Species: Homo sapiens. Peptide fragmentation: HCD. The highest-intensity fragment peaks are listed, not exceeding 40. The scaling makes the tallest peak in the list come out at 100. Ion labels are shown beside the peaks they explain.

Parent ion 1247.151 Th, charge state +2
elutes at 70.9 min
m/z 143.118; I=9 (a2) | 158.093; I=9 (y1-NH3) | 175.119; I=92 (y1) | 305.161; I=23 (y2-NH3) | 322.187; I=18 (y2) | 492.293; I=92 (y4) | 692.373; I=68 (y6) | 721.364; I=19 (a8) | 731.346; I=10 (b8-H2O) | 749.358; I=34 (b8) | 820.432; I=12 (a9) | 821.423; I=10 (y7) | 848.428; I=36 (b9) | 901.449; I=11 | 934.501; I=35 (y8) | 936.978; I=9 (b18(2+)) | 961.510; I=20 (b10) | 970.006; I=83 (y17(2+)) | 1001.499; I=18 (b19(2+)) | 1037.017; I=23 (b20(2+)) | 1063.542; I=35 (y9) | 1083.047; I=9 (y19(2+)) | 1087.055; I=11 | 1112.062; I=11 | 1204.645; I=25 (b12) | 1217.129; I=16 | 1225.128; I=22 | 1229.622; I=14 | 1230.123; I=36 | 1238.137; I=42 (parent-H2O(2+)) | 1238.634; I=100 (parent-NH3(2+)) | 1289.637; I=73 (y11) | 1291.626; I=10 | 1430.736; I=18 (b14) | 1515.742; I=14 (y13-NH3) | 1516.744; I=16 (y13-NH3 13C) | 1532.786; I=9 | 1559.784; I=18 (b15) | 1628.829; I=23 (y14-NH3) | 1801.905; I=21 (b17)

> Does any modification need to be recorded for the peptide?
Modifications to report: none.

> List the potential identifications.
GITGPEGHVLSRPEELEAEAVFR, probability 0.99

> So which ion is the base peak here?
Ion: parent-NH3(2+). m/z: 1238.634. Corresponds to the whole peptide after loss of ammonia.